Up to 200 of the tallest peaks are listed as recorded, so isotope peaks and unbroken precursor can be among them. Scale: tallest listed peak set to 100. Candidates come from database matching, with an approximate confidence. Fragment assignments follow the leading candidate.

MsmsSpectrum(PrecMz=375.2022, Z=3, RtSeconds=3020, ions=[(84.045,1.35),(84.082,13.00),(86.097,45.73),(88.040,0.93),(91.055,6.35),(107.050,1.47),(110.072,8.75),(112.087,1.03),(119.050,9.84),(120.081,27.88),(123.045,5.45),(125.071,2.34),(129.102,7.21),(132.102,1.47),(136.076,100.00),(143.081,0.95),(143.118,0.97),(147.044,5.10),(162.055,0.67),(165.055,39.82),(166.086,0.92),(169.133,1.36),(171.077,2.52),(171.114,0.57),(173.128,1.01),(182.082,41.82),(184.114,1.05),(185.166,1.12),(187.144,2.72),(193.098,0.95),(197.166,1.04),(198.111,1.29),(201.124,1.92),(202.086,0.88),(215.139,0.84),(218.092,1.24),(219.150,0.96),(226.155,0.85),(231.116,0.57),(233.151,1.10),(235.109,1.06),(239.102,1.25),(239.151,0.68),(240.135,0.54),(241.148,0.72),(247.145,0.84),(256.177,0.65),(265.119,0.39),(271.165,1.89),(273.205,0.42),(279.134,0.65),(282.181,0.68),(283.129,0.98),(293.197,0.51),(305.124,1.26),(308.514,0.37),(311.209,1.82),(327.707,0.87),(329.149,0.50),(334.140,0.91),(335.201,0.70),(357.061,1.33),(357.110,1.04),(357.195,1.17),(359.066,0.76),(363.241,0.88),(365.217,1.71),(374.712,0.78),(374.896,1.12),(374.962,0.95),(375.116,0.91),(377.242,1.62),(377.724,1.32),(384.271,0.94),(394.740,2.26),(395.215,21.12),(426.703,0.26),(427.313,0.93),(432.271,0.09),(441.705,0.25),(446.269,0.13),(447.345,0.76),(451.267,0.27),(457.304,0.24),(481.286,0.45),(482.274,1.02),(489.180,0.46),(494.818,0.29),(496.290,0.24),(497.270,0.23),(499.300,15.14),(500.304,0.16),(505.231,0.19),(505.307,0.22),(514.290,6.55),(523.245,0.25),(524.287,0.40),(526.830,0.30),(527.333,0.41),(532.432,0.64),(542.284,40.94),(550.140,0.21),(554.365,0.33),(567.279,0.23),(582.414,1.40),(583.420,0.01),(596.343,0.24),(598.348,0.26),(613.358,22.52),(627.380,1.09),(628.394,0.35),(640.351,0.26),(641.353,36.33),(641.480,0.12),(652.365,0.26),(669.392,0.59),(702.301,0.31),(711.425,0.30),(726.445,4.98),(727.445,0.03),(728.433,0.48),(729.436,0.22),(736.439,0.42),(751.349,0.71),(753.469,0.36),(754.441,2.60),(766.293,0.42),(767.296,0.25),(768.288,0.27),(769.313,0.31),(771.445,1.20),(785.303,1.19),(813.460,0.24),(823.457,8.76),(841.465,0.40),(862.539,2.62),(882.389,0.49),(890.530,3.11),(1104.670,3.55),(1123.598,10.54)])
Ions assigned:
86.10: imm(L/I)
110.07: imm(H)
112.09: imm(R-NH3)
120.08: imm(F)
136.08: imm(Y)
173.13: int. IS-CO
182.08: y1
198.11: b3²⁺
201.12: int. IS
219.15: int. FV-CO
247.15: int. FV
265.12: y2-H2O
283.13: y2
377.72: b6²⁺
395.22: b3
514.29: a4
542.28: b4
613.36: a5
641.35: b5
726.45: a6
727.45: a6+i
754.44: b6
823.46: b7-H2O
841.47: b7
1123.60: prec
Best hit: RTHFVISTY 0.99
Theoretical neutral mass: 1122.5822 Da
Precursor error: +2.3 ppm
Source protein: Uncharacterized protein C5orf34 (C5orf34, Q96MH7)

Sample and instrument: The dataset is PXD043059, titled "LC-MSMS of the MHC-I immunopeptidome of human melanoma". organism=Homo sapiens. Experimental condition: extract: MHC class I immunoprecipitated peptides. The peptides were analyzed without enzymatic digestion. Instrument = orbitrap.